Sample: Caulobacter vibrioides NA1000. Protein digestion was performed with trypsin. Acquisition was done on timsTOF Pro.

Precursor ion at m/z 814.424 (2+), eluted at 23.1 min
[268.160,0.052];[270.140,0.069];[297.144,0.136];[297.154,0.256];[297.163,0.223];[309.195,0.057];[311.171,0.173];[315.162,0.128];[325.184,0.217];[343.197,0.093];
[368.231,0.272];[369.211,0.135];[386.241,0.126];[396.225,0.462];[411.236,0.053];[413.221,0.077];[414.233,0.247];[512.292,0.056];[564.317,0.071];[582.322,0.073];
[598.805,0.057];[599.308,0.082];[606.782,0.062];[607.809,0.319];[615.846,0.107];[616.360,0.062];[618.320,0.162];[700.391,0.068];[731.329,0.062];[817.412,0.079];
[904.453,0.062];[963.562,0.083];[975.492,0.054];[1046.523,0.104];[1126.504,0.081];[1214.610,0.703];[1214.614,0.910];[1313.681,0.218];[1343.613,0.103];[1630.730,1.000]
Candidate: AAATVPAAASAQSINER
Confidence in the match: 0.90
Monoisotopic mass: 1626.8325 Da
Matched intensity: 52%
Bond coverage: 7 of 16
Taxon: Caulobacter vibrioides
Observed mass: 1626.833 Da
Residues the ladder does not order: A1-T4, P6-A7, A11-Q12, S13-R17
Peak assignments: b4-H2O (297.154) | internal-PAAA (311.171) | b4 (315.162) | internal-AATV (343.197) | internal-ATVP (369.211) | a5 (386.241) | b5-H2O (396.225) | b5 (414.233) | b7-H2O (564.317) | b7 (582.322) | y12-H2O²⁺ (598.805) | y12-NH3²⁺ (599.308) | y12²⁺ (607.809) | y5 (618.320) | y7 (817.412) | y8 (904.453) | y9 (975.492) | y10 (1046.523) | y12 (1214.614) | y13 (1313.681)